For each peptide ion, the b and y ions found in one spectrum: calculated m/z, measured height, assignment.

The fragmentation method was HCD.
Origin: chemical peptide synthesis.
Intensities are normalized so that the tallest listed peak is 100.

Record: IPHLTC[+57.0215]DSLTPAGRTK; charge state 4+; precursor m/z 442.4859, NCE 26
[
(147.113 2) y1
(211.144 1) b2
(281.671 2) b5++
(315.190 81) y6++
(348.203 7) b3
(361.686 1) b6++
(365.714 25) y7++
(402.536 1) y11+++
(419.200 6) b7++
(422.256 3) y8++
(461.287 14) b4
(462.716 8) b8++
(465.772 8) y9++
(519.258 1) b9++
(519.600 2) y14+++
(523.285 9) y10++
(532.320 19) y5
(551.951 21) y15+++
(562.335 4) b5
(569.782 3) b10++
(603.301 5) y11++
(629.373 100) y6
(653.827 3) b12++
(710.367 4) y13++
(722.365 1) b6
(730.421 12) y7
(837.392 3) b7
(924.424 23) b8
(1037.508 3) b9
]

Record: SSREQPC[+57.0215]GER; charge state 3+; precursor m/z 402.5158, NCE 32
[
(175.071 9) b2
(175.119 44) y1
(181.095 5) y3++
(230.611 3) b4++
(294.640 6) b5++
(304.162 5) y2
(309.637 44) y5++
(331.172 12) b3
(343.167 7) b6++
(361.183 100) y3
(460.215 24) b4
(516.238 8) y8++
(521.214 83) y4
(559.754 15) y9++
(588.274 69) b5
(618.266 71) y5
(685.326 3) b6
]

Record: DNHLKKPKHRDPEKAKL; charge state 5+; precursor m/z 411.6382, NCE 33
[
(132.102 16) y1
(230.077 4) b2
(260.197 16) y2
(321.191 2) b8+++
(331.234 14) y3
(343.216 100) y6++
(365.209 5) y9+++
(367.136 30) b3
(368.709 6) b6++
(418.911 14) b10+++
(440.258 21) y11+++
(457.253 50) b11+++
(459.329 17) y4
(480.220 7) b4
(481.283 8) b8++
(482.956 3) y12+++
(525.654 4) y13+++
(547.309 16) y9++
(588.372 10) y5
(611.357 5) y10++
(627.863 3) b10++
(659.883 11) y11++
(685.424 10) y6
(723.931 3) y12++
]

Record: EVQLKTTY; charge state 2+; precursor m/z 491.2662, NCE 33
[
(182.081 100) y1
(229.118 14) b2
(283.129 20) y2
(313.181 3) y5++
(357.177 11) b3
(377.211 1) y6++
(384.177 7) y3
(512.271 53) y4
(625.356 32) y5
(699.404 3) b6
(753.414 17) y6
]

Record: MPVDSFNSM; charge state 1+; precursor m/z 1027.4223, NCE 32
[
(150.058 2) y1
(229.101 37) b2
(237.090 10) y2
(328.169 100) b3
(351.133 11) y3
(443.196 80) b4
(530.228 48) b5
(677.296 15) b6
(791.339 18) b7
(799.329 3) y7
(878.371 15) b8
(896.382 16) y8
]

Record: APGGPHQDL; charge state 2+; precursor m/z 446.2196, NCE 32
[
(132.102 14) y1
(169.097 16) b2
(226.119 3) b3
(247.129 8) y2
(283.140 2) b4
(375.187 9) y3
(380.672 3) b8++
(410.701 100) y8++
(512.246 12) y4
(517.252 4) b6
(609.299 15) y5
(645.310 2) b7
(666.321 13) y6
(723.342 82) y7
(760.337 3) b8
(820.395 19) y8
]

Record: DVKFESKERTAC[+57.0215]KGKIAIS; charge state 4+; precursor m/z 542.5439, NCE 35
[
(106.050 100) y1
(215.103 18) b2
(219.134 25) y2
(343.198 5) b3
(402.233 2) y11+++
(431.226 2) b11+++
(445.247 3) y12+++
(490.266 18) b4
(516.956 16) y14+++
(559.970 5) y15+++
(560.293 2) b9++
(588.974 13) b15+++
(608.993 30) y16+++
(619.309 18) b5
(626.668 15) b16+++
(650.347 57) b17+++
(651.691 39) y17+++
(667.366 10) y12++
(688.042 25) b18+++
(726.351 5) b12++
(774.930 5) y14++
(790.398 3) b13++
(839.451 5) y15++
(912.985 3) y16++
]

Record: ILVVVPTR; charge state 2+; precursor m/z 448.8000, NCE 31
[
(175.119 4) y1
(227.175 42) b2
(326.244 9) b3
(373.219 22) y3
(425.312 1) b4
(472.288 29) y4
(571.356 62) y5
(670.425 100) y6
(783.509 15) y7
]

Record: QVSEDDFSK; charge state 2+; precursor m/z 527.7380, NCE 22
[
(147.113 7) y1
(228.134 22) b2
(234.145 13) y2
(381.213 10) y3
(414.175 72) y7++
(463.709 2) y8++
(496.240 14) y4
(611.267 43) y5
(740.310 22) y6
(827.342 100) y7
(926.410 5) y8
]